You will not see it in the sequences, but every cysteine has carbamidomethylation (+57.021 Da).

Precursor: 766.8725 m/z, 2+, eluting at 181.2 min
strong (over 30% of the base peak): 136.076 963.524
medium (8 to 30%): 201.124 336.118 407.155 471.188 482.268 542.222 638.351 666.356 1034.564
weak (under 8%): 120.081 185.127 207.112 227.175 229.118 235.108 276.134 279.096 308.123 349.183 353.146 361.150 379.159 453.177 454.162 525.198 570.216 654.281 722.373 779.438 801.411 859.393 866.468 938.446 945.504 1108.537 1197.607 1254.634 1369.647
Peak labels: 349.183 (y3 +SSR), 666.356 (y6 +GFL), 779.438 (y7 +I), 866.468 (y8 +S), 963.524 (y9 +P), 482.268 (y9^2+), 1034.564 (y10 +A), 1197.607 (y11 +Y), 1254.634 (y12 +G), 279.096 (b2 +YN(deam)), 336.118 (b3 +G), 570.216 (b5 +YA), 945.504 (y9-H2O), 308.123 (a3), 542.222 (a5), 201.124 (internal SI), 207.112 (internal YA-CO), 235.108 (internal YA), 407.155 (internal N(deam)GYA), 120.081 (immonium F), 136.076 (immonium Y)
Putative peptide: YN(deam)GYAPSIGFLSSR (confidence 0.99)
Mods: deamidation on N2; Molecular formula: C70H101N17O22; Mass error: -0.2 ppm; Bonds covered: 8 of 13; Protein match: Tyrosine aminotransferase (TAT, P17735); Position in protein: 106-119; Species: Homo sapiens; Precursor neutral mass: 1531.730 Da; Residues the ladder does not order: Y1-N2, G9-L11, S12-R14

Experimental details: The sample was sourced from Homo sapiens. Protein digestion was performed with trypsin. Frag. method: HCD.